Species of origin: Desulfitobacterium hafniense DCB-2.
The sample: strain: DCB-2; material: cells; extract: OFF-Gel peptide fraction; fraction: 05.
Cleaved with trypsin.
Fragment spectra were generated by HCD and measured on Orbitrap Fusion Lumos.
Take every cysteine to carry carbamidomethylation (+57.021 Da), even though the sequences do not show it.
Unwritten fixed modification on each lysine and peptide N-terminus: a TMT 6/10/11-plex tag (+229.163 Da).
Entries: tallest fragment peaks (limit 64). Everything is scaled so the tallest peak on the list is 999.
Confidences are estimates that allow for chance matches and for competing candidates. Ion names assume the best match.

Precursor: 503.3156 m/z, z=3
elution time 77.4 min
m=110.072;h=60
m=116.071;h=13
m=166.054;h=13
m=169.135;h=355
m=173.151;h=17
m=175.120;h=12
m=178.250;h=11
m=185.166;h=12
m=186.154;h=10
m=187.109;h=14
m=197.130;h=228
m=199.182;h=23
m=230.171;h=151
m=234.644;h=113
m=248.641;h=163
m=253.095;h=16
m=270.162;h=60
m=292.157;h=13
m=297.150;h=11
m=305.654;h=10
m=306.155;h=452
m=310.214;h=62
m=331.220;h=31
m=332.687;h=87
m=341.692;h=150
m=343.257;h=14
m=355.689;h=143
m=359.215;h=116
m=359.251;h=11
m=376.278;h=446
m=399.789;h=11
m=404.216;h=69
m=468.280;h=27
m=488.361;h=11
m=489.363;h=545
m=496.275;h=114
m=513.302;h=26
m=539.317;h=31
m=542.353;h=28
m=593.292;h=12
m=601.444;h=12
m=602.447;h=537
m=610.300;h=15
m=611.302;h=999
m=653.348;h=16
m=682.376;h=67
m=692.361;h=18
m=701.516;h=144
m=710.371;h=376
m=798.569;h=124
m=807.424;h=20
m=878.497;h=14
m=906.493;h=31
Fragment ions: 376.278 -> y1, 489.363 -> y2, 602.447 -> y3, 701.516 -> y4, 798.569 -> y5, 399.789 -> y5++, 359.215 -> b1, 496.275 -> b2, 248.641 -> b2++, 611.302 -> b3, 306.155 -> b3++, 710.371 -> b4, 355.689 -> b4++, 807.424 -> b5, 404.216 -> b5++, 906.493 -> b6, 359.251 -> y1-NH3, 593.292 -> b3-H2O, 297.150 -> b3-H2O++, 692.361 -> b4-H2O, 331.220 -> a1, 468.280 -> a2, 682.376 -> a4, 878.497 -> a6, 169.135 -> int(VP-CO), 197.130 -> int(VP), 253.095 -> int(HN[+0.9840]), 310.214 -> int(PVI), 110.072 -> imm. H, 230.171 -> cleaved tag
Best hit: EHN[+0.9840]VPVIIK (confident, 99%)
Modifications: deamidation on N3
Formula: C64[13C]8H120N14[15N]2O18
Precursor error: +4.9 ppm
Matched intensity: 88%
Species: Desulfitobacterium hafniense
Order taken from the database: none